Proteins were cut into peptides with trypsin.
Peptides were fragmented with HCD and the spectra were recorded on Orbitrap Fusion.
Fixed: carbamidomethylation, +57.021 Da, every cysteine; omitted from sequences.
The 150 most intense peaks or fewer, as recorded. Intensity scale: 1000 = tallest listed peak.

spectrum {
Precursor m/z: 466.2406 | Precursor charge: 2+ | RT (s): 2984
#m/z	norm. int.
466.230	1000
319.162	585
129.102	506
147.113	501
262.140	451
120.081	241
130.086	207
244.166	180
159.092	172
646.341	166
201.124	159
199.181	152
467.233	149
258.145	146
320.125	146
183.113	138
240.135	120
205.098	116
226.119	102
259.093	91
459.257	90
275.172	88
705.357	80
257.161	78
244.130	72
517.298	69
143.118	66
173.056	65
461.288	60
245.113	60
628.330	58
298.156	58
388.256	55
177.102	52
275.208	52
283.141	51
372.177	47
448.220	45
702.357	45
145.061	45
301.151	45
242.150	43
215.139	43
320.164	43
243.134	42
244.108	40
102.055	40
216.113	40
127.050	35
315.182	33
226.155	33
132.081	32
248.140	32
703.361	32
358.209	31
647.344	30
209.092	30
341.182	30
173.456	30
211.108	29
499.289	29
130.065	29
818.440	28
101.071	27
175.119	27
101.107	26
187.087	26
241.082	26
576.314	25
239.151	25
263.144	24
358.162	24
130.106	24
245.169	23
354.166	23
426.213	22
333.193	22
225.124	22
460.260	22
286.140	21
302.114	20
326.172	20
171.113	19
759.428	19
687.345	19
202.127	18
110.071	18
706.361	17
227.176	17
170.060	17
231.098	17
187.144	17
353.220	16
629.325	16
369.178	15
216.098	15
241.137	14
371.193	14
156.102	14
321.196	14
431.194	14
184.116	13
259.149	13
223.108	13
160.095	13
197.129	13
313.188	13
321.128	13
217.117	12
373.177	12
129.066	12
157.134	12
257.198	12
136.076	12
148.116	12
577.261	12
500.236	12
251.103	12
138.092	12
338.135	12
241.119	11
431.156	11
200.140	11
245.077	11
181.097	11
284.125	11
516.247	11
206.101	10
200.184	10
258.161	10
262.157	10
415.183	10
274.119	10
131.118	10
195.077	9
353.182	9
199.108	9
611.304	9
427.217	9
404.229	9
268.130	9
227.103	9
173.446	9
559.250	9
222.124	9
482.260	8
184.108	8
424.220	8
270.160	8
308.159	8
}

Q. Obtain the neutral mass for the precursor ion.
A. Using (m/z − 1.00728) × 2, the mass is 930.467 Da.

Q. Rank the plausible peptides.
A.
#1 DGLEEIQK, probability 99%

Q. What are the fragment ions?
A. 129.10 is y1-H2O, 147.11 is y1, 130.09 is y1-NH3, 646.34 is y5, 258.15 is a3, 275.17 is y2, 257.16 is y2-H2O, 517.30 is y4, 173.06 is b2, 628.33 is y5-H2O, 388.26 is y3, 372.18 is internal-LEE, 145.06 is a2, 102.06 is immonium E, 647.34 is y5 isotope, 499.29 is y4-H2O, 101.07 is immonium Q, 101.11 is immonium K, 130.11 is y1-H2O isotope, 354.17 is internal-LEE-H2O, 286.14 is b3, 759.43 is y6, 371.19 is internal-EIQ, 259.15 is a3 isotope, 373.18 is internal-LEE isotope, 148.12 is y1 isotope, 500.24 is internal-EEIQ, 415.18 is b4, 353.18 is internal-EIQ-H2O, 268.13 is b3-H2O

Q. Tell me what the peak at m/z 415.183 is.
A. You are looking at b4 at m/z 415.183, which corresponds to the first 4 residues (DGLE), charge 1+.

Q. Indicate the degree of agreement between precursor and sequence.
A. Calculated m/z: 466.2402; error: +0.9 ppm.

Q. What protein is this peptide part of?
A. Phosphoglucomutase/phosphomannomutase, alpha/beta/alpha domain II (pgm, D5RAG9), residues 483 to 490.

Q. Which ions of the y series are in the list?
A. y1, y2, y3, y4, y5 and y6.